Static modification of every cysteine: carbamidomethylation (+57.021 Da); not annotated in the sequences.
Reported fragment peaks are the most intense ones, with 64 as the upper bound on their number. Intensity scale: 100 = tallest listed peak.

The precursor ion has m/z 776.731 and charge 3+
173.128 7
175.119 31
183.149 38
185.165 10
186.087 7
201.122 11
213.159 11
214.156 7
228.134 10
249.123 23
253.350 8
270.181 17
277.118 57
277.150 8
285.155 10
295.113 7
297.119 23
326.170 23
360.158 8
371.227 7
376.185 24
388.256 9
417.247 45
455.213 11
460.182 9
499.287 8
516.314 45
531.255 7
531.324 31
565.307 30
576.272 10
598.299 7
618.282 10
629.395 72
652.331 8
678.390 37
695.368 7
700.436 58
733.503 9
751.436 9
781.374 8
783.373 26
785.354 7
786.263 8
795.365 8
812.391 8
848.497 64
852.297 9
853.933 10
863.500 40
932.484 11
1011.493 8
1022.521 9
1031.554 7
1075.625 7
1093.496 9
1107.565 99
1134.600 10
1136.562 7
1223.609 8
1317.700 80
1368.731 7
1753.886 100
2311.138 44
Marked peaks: 388.26 -> y3, 516.31 -> y4, 629.40 -> y5, 700.44 -> y6, 863.50 -> y7, 1107.57 -> y9, 1317.70 -> y11, 277.12 -> b2, 376.19 -> b3, 652.33 -> b5, 783.37 -> b6, 1011.49 -> b8, 371.23 -> y3-NH3, 499.29 -> y4-NH3, 249.12 -> a2, 185.17 -> internal VL-CO, 213.16 -> internal VL, 326.17 -> internal VEP, 360.16 -> internal MVE, 455.21 -> internal EPID
Assignment: FEVLYMVEPIDEYAIQQLK
P(correct): 0.99
PTMs: none
Elemental formula: C109H166N22O32S
Bonds covered: 11 of 18
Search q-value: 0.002
Neutral mass: 2327.171 Da

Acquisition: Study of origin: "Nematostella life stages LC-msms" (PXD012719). Material from Nematostella vectensis was analysed. The protease used was trypsin. Tandem mass spectra were obtained on Q Exactive. Note that fragments of known charge are reported as if singly charged.